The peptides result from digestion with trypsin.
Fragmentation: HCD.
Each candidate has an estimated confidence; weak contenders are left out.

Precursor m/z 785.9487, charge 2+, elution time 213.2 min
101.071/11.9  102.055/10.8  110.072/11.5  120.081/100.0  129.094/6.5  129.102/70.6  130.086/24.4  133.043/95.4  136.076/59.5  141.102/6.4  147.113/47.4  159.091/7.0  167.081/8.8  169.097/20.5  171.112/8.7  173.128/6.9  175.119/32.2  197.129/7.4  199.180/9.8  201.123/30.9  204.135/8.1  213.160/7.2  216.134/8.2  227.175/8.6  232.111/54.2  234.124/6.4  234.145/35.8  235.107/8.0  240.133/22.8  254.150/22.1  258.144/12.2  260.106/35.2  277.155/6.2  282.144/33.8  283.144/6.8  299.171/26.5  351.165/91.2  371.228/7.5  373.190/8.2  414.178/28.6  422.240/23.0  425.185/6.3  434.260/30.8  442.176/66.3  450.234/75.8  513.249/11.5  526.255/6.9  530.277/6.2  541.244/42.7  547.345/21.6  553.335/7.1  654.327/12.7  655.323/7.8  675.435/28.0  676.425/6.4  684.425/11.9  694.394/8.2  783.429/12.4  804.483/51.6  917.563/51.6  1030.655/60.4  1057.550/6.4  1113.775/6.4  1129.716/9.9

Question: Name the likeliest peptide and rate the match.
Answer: {"[Gln->pyro-Glu]-QAVC[Carbamidomethyl]VLIEKLSLSK": "near certain"}

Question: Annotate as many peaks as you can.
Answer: imm(C(cam)) (133.043); y1-H2O (129.102); b4 (442.176); y9 (1030.655); y8 (917.563); y7 (804.483); y1 (147.113); b5 (541.244); y2 (234.145); b3 (282.144); y4 (434.260); a4 (414.178); y6 (675.435); y1-NH3 (130.086); a3 (254.150); y5 (547.345); b6 (654.327); imm(Q) (101.071); a5 (513.249); imm(E) (102.055); y10 (1129.716); y2-H2O (216.134); C[Carbamidomethyl]VL internal (373.190); IEK internal (371.228)